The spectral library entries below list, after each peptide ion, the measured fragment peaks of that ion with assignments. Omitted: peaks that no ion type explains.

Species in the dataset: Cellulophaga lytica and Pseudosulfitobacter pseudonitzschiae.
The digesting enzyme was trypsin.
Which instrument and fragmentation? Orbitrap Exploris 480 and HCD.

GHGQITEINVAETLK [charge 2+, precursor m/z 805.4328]
[195.088,100] [b2]
[1117.611,54] [y10]
[1415.778,45] [y13]
[380.168,37] [b4]
[493.252,33] [b5]
[1230.695,26] [y11]
[252.109,25] [b3]
[167.093,23] [a2]
[561.325,20] [y5]
[774.437,19] [y7]
[361.245,18] [y3]
[147.113,17] [y1]
[796.922,16] [p-NH3^2+]
[1016.562,15] [y9]
[129.102,15] [y1-H2O]
[887.523,14] [y8]
[490.287,11] [y4]
[465.258,11] [a5]
[723.341,10] [b7]
[836.426,10] [b8]
[777.423,9] [y14^2+ isotope]
[260.197,9] [y2]
[110.071,9] [imm(H)]
[1049.541,9] [b10]
[950.473,9] [b9]
[796.421,9] [p-H2O^2+]
[776.921,8] [y14^2+]
[1358.760,8] [y12]
[525.274,7] [b10^2+]
[594.302,7] [b6]
[352.174,7] [a4]
[130.086,6] [y1-NH3]
[476.227,5] [b5-NH3]
[234.099,5] [b3-H2O]
[475.737,5] [b9^2+]
[1120.572,5] [b11]
[1249.620,4] [b12]
[576.291,4] [b6-H2O]
[560.790,4] [b11^2+]
ID confidence: near certain

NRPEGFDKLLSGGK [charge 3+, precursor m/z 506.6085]
[129.102,100] [y1-H2O]
[816.364,82] [b7]
[461.273,73] [y5]
[574.357,70] [y6]
[348.188,49] [y4]
[120.081,37] [imm(F)]
[701.337,37] [b6]
[554.269,36] [b5]
[529.275,34] [b9^2+]
[520.271,32] [b9-H2O^2+]
[500.935,26] [p-NH3^3+]
[944.461,22] [b8]
[497.247,22] [b4]
[261.156,20] [y3]
[500.604,20] [p-H2O^3+]
[271.152,20] [b2]
[147.113,15] [y1]
[130.087,14] [y1-NH3]
[673.341,13] [a6]
[351.729,13] [y7^2+]
[254.125,13] [b2-NH3]
[624.338,12] [y12^2+]
[204.134,11] [y2]
[511.287,11] [y10^2+]
[244.130,11] [y3-NH3]
[409.243,9] [y8^2+]
[585.818,8] [b10^2+]
[546.217,7] [internal-PEGFD]
[186.123,6] [y2-H2O]
[343.215,6] [y7-NH3^2+]
[686.354,6] [b13^2+]
[443.263,5] [y5-H2O]
[472.734,5] [b8^2+]
[102.055,5] [imm(E)]
[201.124,5] [internal-LS]
ID confidence: near certain

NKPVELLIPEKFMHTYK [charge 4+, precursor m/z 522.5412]
[590.795,100] [y9^2+]
[681.395,31] [b6]
[794.478,28] [b7]
[394.199,19] [y9^3+]
[568.309,17] [b5]
[129.102,17] [y1-H2O]
[826.391,13] [y6]
[954.487,13] [y7]
[647.337,13] [y10^2+]
[581.790,11] [y9-H2O^2+]
[439.259,10] [internal-PVEL]
[227.103,10] [internal-PE]
[199.108,9] [internal-PE-CO]
[1180.583,9] [y9]
[199.181,8] [internal-LL-CO]
[548.289,7] [y4]
[120.081,7] [imm(F)]
[201.124,7] [internal-VE-CO]
[1083.529,6] [y8]
[679.324,6] [y5]
[477.747,6] [y7^2+]
[326.171,6] [internal-PVE]
[411.219,6] [y3]
[310.176,5] [y2]
[147.113,5] [y1]
[542.268,5] [y8^2+]
[227.176,5] [internal-LL]
[169.133,5] [internal-PV-CO]
[355.198,4] [internal-PEK]
[341.200,4] [b6^2+]
[533.262,4] [y8-H2O^2+]
[102.055,4] [imm(E)]
[209.093,4] [internal-PE-H2O]
[226.119,4] [b2-NH3]
[770.369,3] [internal-PEKFMH]
[284.658,3] [b5^2+]
[551.283,3] [b5-NH3]
[229.117,3] [internal-VE]
[130.086,3] [y1-NH3]
[243.145,3] [b2]
[664.371,3] [b6-NH3]
[197.129,3] [internal-PV]
[760.420,3] [y12^2+]
ID confidence: near certain

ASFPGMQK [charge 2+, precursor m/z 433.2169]
[120.081,100] [imm(F)]
[560.286,83] [y5]
[280.647,19] [y5^2+]
[707.351,15] [y6]
[129.102,15] [y1-H2O]
[147.113,13] [y1]
[463.236,12] [y4]
[288.134,9] [b3-H2O]
[701.317,9] [b7-H2O]
[131.081,8] [a2]
[354.182,8] [y6^2+]
[159.077,8] [b2]
[794.390,6] [y7]
[257.162,5] [y2-H2O]
[130.087,4] [y1-NH3]
[286.123,4] [internal-PGM]
[258.145,3] [y2-NH3]
ID confidence: near certain